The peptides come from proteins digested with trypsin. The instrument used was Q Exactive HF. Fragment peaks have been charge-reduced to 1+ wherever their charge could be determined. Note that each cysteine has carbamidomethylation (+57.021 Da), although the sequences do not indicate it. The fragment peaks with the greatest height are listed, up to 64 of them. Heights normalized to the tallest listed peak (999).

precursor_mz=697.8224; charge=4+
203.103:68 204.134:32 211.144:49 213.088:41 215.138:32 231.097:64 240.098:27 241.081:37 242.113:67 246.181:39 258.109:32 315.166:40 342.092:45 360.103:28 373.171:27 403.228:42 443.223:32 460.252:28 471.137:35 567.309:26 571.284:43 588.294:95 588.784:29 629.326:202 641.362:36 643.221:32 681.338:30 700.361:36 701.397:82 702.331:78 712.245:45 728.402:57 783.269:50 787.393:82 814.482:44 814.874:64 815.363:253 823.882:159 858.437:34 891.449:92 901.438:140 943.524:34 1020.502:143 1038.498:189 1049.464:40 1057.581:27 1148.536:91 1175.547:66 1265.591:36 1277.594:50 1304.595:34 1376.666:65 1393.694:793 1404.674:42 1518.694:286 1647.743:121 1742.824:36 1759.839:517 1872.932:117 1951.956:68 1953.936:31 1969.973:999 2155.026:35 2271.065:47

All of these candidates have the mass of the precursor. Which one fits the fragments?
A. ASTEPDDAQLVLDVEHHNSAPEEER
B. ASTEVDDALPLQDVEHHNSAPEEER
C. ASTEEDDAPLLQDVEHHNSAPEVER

The peptide is ASTEEDDAPLLQDVEHHNSAPEVER (C).

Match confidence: very strong
Fragment annotation: 403.228: y3+ | 629.326: y5+ | 315.166: y5++ | 700.361: y6+ | 787.393: y7+ | 901.438: y8+ | 1038.498: y9+ | 1175.547: y10+ | 1304.595: y11+ | 702.331: y12++ | 1518.694: y13+ | 823.882: y14++ | 1759.839: y15+ | 1872.932: y16+ | 1969.973: y17+ | 2271.065: y20+ | 814.874: y14-H2O++ | 815.363: y14-NH3++ | 1742.824: y15-NH3+ | 1951.956: y17-H2O+ | 242.113: b3-H2O+ | 203.103: TE-CO internal | 211.144: PL internal | 213.088: TE-H2O internal | 231.097: TE internal | 342.092: EDD-H2O internal | 360.103: EDD internal